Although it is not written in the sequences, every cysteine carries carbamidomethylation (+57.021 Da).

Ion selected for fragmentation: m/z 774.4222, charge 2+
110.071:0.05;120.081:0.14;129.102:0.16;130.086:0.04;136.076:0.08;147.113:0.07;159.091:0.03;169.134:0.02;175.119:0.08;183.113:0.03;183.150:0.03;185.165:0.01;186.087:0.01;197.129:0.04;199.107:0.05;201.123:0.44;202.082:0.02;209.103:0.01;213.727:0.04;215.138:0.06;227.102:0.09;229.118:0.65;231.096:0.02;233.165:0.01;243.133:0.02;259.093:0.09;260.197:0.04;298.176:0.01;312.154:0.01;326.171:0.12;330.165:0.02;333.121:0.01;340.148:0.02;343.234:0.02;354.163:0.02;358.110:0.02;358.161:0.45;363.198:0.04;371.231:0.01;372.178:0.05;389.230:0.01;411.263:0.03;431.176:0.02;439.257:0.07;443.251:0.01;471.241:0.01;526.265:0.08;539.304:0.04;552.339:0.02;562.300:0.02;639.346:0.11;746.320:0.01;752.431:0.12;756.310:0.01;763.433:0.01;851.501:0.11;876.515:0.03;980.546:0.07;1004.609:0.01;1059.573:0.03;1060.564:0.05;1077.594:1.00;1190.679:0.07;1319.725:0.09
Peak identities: 136.076 Y immonium; 175.119 y1; 199.107 int. PE-CO; 201.123 a2; 215.138 int. EL-CO; 227.102 int. PE; 229.118 b2; 231.096 int. EE-CO; 243.133 int. EL; 259.093 int. EE; 326.171 int. PEV; 330.165 a3; 340.148 b3-H2O; 358.161 b3; 363.198 y3; 372.178 int. EEL; 439.257 int. LPEV; 443.251 a4; 471.241 b4; 526.265 y4; 539.304 y9^2+; 552.339 int. PEVLI; 639.346 y5; 752.431 y6; 851.501 y7; 980.546 y8; 1059.573 y9-H2O; 1060.564 y9-NH3; 1077.594 y9; 1190.679 y10; 1319.725 y11
First choice: VEELPEVLIYSTR, secure, 99%
Modified residues: none
Monoisotopic mass: 1546.8243 Da
Precursor error: +3.6 ppm
From protein: Sortilin-related receptor (DPMN_031557, A0A9D4RJF5)
Protein positions: 754-766
Organism: Dreissena polymorpha
Observed mass: 1546.830 Da

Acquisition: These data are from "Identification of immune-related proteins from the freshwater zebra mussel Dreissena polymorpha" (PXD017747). Sample: Dreissena polymorpha. The protease used was trypsin. Source instrument: Q Exactive HF.